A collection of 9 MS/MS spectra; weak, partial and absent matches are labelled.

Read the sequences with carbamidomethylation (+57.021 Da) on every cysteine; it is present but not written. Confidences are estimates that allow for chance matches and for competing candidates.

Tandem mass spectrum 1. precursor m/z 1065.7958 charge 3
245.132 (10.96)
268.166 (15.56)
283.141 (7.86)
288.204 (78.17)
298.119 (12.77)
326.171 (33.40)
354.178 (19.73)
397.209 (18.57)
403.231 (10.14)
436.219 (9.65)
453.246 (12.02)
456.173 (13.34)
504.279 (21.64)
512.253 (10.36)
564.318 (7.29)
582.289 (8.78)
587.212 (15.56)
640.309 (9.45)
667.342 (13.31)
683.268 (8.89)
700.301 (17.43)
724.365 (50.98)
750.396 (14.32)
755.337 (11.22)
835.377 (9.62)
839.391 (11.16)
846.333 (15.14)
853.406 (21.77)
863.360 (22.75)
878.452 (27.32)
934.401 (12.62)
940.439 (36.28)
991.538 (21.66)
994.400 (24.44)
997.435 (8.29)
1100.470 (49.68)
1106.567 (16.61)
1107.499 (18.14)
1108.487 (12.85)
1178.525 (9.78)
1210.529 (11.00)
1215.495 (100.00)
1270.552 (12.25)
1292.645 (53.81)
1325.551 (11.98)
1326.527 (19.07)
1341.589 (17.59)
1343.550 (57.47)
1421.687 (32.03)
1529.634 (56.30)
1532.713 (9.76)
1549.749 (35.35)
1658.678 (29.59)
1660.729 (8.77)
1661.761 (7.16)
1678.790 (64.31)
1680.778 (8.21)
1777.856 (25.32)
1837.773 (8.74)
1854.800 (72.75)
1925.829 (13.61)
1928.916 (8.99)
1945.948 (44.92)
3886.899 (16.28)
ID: MIYPDENMLYAPVEWQDCSEGYTDIR - confident
Molecular formula: C140H203N33O47S3
Theoretical neutral mass: 3194.3671 Da
Observed mass: 3194.366 Da
Order taken from the database: M1-I2, Y3-N7, L9-Y10, P12-V13, I25-R26
Fragment matches:
288.204,y2
403.231,y3
504.279,y4
667.342,y5
724.365,y6
853.406,y7
940.439,y8
1100.470,y9
1215.495,y10
1343.550,y11
1529.634,y12
1658.678,y13
1854.800,y15
1925.829,y16
245.132,b2
863.360,b7
994.400,b8
1270.552,b10
1341.589,b11
1325.551,y11-H2O
1326.527,y11-NH3
1837.773,y15-NH3
846.333,b7-NH3
268.166,int APV
326.171,int PVE
397.209,int APVE
456.173,int PDEN
512.253,int PVEW
587.212,int PDENM
640.309,int PVEWQ
700.301,int PDENML
755.337,int PVEWQD

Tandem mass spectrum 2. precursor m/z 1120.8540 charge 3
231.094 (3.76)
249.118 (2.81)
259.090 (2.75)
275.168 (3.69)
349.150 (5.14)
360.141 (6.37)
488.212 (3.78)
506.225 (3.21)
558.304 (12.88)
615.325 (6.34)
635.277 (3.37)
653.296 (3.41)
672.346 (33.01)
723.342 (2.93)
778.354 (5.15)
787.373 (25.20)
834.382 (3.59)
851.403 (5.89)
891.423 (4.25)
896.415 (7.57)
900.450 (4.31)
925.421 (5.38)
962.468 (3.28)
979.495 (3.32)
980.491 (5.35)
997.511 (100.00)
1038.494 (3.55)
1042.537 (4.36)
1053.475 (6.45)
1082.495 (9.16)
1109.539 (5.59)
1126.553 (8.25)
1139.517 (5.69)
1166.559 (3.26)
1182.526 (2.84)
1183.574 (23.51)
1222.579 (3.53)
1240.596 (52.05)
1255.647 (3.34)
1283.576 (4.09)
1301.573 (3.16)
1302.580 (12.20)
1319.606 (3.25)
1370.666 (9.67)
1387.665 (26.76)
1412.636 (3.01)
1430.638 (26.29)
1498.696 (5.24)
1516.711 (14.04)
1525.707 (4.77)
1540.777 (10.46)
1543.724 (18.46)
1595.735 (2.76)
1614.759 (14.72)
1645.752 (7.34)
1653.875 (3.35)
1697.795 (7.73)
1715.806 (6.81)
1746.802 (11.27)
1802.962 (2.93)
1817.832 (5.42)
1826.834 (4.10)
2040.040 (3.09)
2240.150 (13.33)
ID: FTEGAFKDWGYQLATEEFGGEPIDGGPWQK - confident
Molecular formula: C156H214N36O48
Theoretical neutral mass: 3359.5411 Da
Observed mass: 3359.540 Da
Order taken from the database: F1-A5, K7-D8, P27-W28, Q29-K30
Fragment matches:
275.168,y2
558.304,y4
615.325,y5
672.346,y6
787.373,y7
900.450,y8
997.511,y9
1126.553,y10
1183.574,y11
1240.596,y12
1387.665,y13
1516.711,y14
1645.752,y15
1746.802,y16
1817.832,y17
506.225,b5
653.296,b6
896.415,b8
1082.495,b9
1139.517,b10
1302.580,b11
1430.638,b12
1543.724,b13
1614.759,b14
1715.806,b15
1182.526,b21++
979.495,y9-H2O
980.491,y9-NH3
1222.579,y12-H2O
1498.696,y14-H2O
488.212,b5-H2O
635.277,b6-H2O
1412.636,b12-H2O
1525.707,b13-H2O
1697.795,b15-H2O
1826.834,b16-H2O
349.150,int GYQ
360.141,int TEE

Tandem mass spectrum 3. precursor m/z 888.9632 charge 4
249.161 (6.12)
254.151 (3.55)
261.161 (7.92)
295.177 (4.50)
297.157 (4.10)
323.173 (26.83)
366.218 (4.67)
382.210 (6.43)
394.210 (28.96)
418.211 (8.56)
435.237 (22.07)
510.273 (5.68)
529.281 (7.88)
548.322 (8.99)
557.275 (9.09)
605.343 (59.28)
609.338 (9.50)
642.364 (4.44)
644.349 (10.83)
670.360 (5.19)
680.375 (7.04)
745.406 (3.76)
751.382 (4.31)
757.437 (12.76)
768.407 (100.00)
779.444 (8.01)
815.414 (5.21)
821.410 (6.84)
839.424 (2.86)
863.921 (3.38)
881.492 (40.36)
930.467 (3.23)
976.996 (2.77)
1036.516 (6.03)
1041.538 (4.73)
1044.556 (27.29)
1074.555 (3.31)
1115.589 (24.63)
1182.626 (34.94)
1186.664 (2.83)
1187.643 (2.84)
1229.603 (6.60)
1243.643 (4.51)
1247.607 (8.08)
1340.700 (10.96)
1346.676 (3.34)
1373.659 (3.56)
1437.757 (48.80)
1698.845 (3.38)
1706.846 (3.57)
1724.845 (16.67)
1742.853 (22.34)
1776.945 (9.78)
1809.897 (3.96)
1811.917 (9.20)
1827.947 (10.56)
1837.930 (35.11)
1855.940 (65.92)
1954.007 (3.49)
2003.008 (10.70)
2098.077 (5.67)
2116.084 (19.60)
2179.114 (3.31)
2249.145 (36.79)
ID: LFPGVQQVAVFDTSFHQTLPPQAYLYGLPYR - confident
Molecular formula: C170H246N40O44
Theoretical neutral mass: 3551.8242 Da
Observed mass: 3551.824 Da
Order taken from the database: L1-F2, P3-Q6, Q7-F11, D12-T18, P29-R31
Fragment matches:
435.237,y3
548.322,y4
605.343,y5
768.407,y6
881.492,y7
1044.556,y8
1115.589,y9
1243.643,y10
1340.700,y11
1437.757,y12
261.161,b2
642.364,b6
1186.664,b11
2003.008,b18
2116.084,b19
418.211,y3-NH3
2098.077,b19-H2O
254.151,int PGV
297.157,int PQA
323.173,int PPQ
382.210,int PGVQ
394.210,int PPQA
557.275,int PPQAY
609.338,int PGVQQV
670.360,int PPQAYL

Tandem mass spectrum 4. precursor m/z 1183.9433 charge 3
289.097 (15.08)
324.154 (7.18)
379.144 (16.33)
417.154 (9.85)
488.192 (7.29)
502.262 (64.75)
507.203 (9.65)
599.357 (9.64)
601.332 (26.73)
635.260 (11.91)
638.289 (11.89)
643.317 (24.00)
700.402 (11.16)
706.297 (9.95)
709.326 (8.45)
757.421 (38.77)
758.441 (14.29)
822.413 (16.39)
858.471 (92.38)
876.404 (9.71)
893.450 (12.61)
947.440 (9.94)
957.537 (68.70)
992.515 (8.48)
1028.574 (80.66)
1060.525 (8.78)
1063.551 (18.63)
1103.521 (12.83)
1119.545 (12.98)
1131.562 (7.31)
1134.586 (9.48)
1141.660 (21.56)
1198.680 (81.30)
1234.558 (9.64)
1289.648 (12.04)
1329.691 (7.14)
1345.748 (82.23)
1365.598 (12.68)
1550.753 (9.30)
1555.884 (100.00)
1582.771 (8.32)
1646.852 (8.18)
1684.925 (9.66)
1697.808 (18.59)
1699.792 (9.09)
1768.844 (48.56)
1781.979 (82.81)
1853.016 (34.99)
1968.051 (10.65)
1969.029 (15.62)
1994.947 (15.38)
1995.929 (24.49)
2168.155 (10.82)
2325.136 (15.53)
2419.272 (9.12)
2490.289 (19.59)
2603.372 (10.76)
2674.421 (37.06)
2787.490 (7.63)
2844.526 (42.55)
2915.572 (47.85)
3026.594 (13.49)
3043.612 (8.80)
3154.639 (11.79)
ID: FACQQAGIALAGGHSIDAPEPIFGLAVTGVVPTER - confident
Molecular formula: C158H249N43O48S
Theoretical neutral mass: 3548.8086 Da
Observed mass: 3548.808 Da
Order taken from the database: F1-C3, G12-H14, S15-I16, P21-I22, P32-R35
Fragment matches:
502.262,y4
601.332,y5
700.402,y6
757.421,y7
858.471,y8
957.537,y9
1028.574,y10
1141.660,y11
1198.680,y12
1345.748,y13
1555.884,y15
1684.925,y16
1781.979,y17
1853.016,y18
1968.051,y19
2168.155,y21
2419.272,y24
2490.289,y25
2603.372,y26
2674.421,y27
2787.490,y28
2844.526,y29
2915.572,y30
3043.612,y31
379.144,b3
507.203,b4
635.260,b5
706.297,b6
876.404,b8
947.440,b9
1060.525,b10
1131.562,b11
1582.771,b16
1697.808,b17
1768.844,b18
1994.947,b20
3026.594,y31-NH3
3154.639,y32-NH3
289.097,int CQ
324.154,int PEP
417.154,int CQQ
488.192,int ACQQ
599.357,int PIFGLA

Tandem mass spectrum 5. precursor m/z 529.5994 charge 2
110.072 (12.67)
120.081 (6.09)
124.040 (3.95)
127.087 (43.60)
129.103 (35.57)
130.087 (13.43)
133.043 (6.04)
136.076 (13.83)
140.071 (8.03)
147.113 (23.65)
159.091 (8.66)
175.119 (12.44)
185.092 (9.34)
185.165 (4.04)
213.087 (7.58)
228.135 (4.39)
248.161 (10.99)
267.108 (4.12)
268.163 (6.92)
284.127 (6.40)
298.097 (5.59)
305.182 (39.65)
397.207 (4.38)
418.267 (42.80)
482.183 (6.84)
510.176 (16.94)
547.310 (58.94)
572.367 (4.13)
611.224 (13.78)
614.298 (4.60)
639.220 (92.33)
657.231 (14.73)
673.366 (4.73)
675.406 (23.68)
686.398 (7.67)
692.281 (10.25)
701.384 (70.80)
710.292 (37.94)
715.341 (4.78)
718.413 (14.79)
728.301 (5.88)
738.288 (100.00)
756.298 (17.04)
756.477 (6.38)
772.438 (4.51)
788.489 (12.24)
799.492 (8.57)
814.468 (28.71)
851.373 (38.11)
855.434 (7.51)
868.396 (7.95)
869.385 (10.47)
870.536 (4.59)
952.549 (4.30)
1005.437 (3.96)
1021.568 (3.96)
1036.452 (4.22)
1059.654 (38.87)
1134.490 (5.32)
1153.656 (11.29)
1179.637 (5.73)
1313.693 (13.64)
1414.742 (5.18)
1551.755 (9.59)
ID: no confident match
Observed mass: 1057.184 Da

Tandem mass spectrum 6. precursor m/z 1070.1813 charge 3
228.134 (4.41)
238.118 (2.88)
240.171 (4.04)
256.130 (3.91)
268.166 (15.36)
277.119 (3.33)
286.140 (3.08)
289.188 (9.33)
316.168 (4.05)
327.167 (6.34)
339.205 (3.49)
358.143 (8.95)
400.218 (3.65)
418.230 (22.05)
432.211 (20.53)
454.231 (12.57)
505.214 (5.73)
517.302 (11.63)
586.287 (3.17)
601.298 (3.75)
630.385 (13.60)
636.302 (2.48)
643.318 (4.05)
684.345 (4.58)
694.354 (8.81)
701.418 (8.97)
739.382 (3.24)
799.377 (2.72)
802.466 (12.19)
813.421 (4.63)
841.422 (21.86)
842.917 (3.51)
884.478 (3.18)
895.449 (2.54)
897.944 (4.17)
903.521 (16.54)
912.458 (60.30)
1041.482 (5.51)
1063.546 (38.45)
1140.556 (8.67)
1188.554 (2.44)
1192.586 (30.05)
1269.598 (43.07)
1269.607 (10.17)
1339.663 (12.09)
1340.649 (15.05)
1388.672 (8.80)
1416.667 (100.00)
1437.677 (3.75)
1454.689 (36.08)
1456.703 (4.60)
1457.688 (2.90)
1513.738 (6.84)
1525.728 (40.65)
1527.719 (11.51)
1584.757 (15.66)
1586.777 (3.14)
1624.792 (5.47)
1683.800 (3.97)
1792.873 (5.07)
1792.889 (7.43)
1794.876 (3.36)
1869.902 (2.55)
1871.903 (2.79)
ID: LDGASLHFAPMEFPAVADFECTTALVEAAK - confident
Molecular formula: C144H218N34O45S2
Theoretical neutral mass: 3207.5257 Da
Observed mass: 3207.522 Da
Order taken from the database: L1-G3, A4-H7, P10-M11, P14-A15, A28-K30
Fragment matches:
289.188,y3
418.230,y4
517.302,y5
630.385,y6
701.418,y7
802.466,y8
903.521,y9
1063.546,y10
1192.586,y11
1339.663,y12
1454.689,y13
1525.728,y14
1624.792,y15
1792.873,y17
286.140,b3
694.354,b7
841.422,b8
912.458,b9
1140.556,b11
1269.598,b12
1416.667,b13
1584.757,b15
1869.902,b18
400.218,y4-H2O
1437.677,y13-NH3
1388.672,a13
268.166,int PAV
277.119,int EF
316.168,int FAP
339.205,int PAVA
358.143,int PME
454.231,int PAVAD
505.214,int PMEF
601.298,int PAVADF

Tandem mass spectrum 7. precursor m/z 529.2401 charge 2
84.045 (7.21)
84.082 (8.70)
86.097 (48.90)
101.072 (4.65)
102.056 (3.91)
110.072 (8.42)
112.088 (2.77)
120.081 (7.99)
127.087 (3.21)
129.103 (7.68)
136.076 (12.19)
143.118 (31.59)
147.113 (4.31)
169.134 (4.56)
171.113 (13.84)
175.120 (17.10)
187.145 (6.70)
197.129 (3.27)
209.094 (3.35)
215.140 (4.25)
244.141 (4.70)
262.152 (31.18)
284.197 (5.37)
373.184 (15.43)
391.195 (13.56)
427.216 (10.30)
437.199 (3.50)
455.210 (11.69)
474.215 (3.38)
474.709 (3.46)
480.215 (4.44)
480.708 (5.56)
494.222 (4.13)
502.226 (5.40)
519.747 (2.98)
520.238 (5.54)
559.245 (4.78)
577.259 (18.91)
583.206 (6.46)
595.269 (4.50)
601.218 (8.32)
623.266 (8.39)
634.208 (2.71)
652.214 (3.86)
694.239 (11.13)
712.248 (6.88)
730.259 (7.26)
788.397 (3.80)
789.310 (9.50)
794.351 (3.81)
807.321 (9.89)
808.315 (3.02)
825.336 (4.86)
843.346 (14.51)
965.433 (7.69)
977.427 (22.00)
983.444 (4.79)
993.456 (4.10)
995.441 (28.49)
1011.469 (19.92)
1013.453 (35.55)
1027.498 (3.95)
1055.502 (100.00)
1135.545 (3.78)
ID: unassigned
Observed mass: 1056.466 Da

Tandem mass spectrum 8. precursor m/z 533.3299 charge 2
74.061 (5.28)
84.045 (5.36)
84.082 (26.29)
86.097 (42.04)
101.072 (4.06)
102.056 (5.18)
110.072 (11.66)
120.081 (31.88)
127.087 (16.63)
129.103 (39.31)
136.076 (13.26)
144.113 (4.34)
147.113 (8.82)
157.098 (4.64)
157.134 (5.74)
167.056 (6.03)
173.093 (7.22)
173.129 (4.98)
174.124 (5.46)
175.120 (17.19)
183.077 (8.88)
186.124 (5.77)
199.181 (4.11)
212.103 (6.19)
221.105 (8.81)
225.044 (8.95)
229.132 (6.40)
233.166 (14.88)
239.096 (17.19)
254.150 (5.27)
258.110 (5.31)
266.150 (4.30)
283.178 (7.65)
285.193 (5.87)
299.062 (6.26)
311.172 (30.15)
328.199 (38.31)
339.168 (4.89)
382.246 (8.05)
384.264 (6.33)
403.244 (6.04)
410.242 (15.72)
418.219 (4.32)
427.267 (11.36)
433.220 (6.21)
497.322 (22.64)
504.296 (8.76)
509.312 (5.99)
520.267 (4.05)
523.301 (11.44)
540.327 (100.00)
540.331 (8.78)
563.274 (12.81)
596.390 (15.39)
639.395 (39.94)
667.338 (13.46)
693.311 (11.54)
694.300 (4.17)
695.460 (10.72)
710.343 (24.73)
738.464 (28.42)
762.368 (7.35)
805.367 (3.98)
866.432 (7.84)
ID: not identified
Observed mass: 1064.645 Da

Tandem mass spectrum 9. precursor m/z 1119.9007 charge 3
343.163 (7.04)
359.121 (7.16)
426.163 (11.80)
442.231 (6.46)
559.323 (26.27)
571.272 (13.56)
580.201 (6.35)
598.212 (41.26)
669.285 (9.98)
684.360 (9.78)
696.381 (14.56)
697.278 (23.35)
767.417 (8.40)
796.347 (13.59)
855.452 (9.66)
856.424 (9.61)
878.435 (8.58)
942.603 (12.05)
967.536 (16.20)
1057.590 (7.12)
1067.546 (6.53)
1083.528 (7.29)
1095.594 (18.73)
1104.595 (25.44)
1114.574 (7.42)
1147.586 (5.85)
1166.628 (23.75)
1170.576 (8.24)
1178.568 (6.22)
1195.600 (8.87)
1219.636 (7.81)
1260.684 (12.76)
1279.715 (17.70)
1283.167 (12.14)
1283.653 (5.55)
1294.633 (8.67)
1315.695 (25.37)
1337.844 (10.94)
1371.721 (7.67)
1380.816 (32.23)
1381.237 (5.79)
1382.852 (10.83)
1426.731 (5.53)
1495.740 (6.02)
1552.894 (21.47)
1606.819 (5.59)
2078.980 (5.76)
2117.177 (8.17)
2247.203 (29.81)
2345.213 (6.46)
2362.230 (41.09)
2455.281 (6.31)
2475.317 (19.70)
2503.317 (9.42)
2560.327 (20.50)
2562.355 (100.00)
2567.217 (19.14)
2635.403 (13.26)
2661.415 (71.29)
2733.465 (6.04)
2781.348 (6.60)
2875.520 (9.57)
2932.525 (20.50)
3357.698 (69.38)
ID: (-17.03)-QQGEGDVVSIDLNRPMNEILAQLSAHPVSTR - confident
Molecular formula: C142H233N43O49S
Theoretical neutral mass: 3356.6783 Da
Observed mass: 3356.680 Da
Order taken from the database: Q1-E4, L12-I19, L23-S24, P27-R31
Fragment matches:
559.323,y5
696.381,y6
767.417,y7
967.536,y9
1095.594,y10
1166.628,y11
1279.715,y12
2247.203,y20
2362.230,y21
2475.317,y22
2562.355,y23
2661.415,y24
2875.520,y26
2932.525,y27
426.163,b4
598.212,b6
697.278,b7
796.347,b8
2078.980,b19
2345.213,y21-NH3
580.201,b6-H2O
2781.348,b26-H2O
669.285,a7
3357.698,parent
343.163,int DLN
359.121,int GEGD

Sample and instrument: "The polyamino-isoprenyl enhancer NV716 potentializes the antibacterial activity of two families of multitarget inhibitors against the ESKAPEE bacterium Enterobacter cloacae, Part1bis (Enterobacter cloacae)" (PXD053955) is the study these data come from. The sample under study is from Enterobacter cloacae. Enzyme: trypsin. The instrument in this experiment was Q Exactive Plus. Processing: isotope clusters collapsed and converted to charge 1; other peaks left as measured.